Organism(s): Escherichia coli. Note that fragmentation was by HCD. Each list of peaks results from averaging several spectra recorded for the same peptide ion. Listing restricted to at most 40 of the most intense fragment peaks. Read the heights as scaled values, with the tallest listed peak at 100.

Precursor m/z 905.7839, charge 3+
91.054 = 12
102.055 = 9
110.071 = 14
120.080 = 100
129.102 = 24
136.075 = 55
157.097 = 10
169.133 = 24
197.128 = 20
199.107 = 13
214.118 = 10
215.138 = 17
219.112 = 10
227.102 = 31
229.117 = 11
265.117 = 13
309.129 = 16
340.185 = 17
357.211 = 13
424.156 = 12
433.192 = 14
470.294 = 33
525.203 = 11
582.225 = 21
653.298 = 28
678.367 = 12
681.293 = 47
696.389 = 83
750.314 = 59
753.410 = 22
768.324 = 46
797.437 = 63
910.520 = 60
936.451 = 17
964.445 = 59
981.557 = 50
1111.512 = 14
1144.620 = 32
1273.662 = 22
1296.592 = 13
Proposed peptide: NH[Carbamidomethyl]DTGVSPVFAGGVEYAITPEIATR[Carbamidomethyl]
Match probability: 0.55
Next best: [Carbamidomethyl]-NHDTGVSPVFAGGVEYAITPEIATR[Carbamidomethyl] 0.35
Taxon: Escherichia coli
Assignments, taking the likeliest candidate:
91.054 = 12 = unassigned
102.055 = 9 = imm(E)
110.071 = 14 = imm(H)
120.080 = 100 = imm(F)
129.102 = 24 = int. GV-CO
136.075 = 55 = imm(Y)
157.097 = 10 = int. GV
169.133 = 24 = int. PV-CO
197.128 = 20 = int. PV
199.107 = 13 = int. TP
214.118 = 10 = int. GGV
215.138 = 17 = int. IT
219.112 = 10 = int. FA
227.102 = 31 = int. PE
229.117 = 11 = int. VE
265.117 = 13 = unassigned
309.129 = 16 = b2
340.185 = 17 = int. PEI
357.211 = 13 = unassigned
424.156 = 12 = b3
433.192 = 14 = b8++
470.294 = 33 = unassigned
525.203 = 11 = b4
582.225 = 21 = b5
653.298 = 28 = a6
678.367 = 12 = unassigned
681.293 = 47 = b6
696.389 = 83 = unassigned
750.314 = 59 = b7-H2O
753.410 = 22 = unassigned
768.324 = 46 = b7
797.437 = 63 = unassigned
910.520 = 60 = unassigned
936.451 = 17 = b18++
964.445 = 59 = b9
981.557 = 50 = unassigned
1111.512 = 14 = b10
1144.620 = 32 = unassigned
1273.662 = 22 = unassigned
1296.592 = 13 = b13